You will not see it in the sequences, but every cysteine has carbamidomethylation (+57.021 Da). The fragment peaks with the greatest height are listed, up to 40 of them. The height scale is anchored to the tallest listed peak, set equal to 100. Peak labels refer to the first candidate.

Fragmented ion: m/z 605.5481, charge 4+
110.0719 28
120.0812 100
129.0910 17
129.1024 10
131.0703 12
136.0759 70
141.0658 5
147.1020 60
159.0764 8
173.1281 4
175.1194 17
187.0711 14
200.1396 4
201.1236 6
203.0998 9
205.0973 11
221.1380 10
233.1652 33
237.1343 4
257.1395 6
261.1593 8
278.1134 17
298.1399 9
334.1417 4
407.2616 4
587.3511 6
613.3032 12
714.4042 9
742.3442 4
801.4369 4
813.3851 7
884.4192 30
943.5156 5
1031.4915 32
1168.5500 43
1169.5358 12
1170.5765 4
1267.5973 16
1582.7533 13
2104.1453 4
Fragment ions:
120.0812 → F immonium
136.0759 → Y immonium
1168.5500 → y_10
233.1652 → a_2
1031.4915 → y_9
884.4192 → y_8
110.0719 → H immonium
175.1194 → y_1
278.1134 → int. YN
1267.5973 → y_11
187.0711 → int. GE
1582.7533 → y_14
613.3032 → y_5
205.0973 → int. FG
261.1593 → b_2
159.0764 → int. GE-CO
813.3851 → y_7
201.1236 → int. TV
237.1343 → int. VH
173.1281 → int. TV-CO
742.3442 → y_6
334.1417 → int. FGE
Peptide matches: {"IFGEYNIDTVVHFAAESHVDR": "99%"}
PTMs: none; Formula: C109H159N29O34; Monoisotopic mass: 2418.1604 Da; Cleavages seen: 10 of 20; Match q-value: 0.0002

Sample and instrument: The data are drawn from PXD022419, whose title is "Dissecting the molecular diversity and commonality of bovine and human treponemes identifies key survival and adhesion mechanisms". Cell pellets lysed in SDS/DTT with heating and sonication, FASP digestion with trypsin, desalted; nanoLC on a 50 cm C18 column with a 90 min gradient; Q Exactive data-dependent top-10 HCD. Recorded for this sample: organism: Treponema pedis; material: cell pellet. Digestion of the proteins employed trypsin. Acquired on Q Exactive.